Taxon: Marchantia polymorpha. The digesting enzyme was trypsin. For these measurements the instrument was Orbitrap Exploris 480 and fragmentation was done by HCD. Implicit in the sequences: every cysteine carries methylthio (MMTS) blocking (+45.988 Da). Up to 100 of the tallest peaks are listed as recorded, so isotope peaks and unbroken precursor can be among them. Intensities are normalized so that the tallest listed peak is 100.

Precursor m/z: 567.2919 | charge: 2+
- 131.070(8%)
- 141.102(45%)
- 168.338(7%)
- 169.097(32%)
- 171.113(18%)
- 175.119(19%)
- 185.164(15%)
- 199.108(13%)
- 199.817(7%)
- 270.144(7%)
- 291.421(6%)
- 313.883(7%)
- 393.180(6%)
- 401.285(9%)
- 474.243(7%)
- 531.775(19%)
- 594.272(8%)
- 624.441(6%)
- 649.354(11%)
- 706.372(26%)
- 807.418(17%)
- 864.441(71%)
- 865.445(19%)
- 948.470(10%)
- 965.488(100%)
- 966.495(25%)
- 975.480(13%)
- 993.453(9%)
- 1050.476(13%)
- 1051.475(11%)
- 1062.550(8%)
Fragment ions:
175.119,y(1)+
401.285,y(3)+
649.354,y(5)+
706.372,y(6)+
807.418,y(7)+
864.441,y(8)+
965.488,y(9)+
1062.550,y(10)+
531.775,y(10)++
169.097,b(2)+
270.144,b(3)+
948.470,y(9)-NH3+
474.243,y(9)-H2O++
141.102,a(2)+
171.113,int(PT-CO)
199.108,int(PT)
865.445,y(8)+ 13C
966.495,y(9)+ 13C
Candidate sequences:
1. APTGTGCVLLR - 99%
Mods: only the fixed ones; Elemental formula: C47H84N14O14S2; Precursor error: -3.6 ppm; Backbone bonds with an ion: 8 of 10; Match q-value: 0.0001; Order not shown by the fragments: C7-V8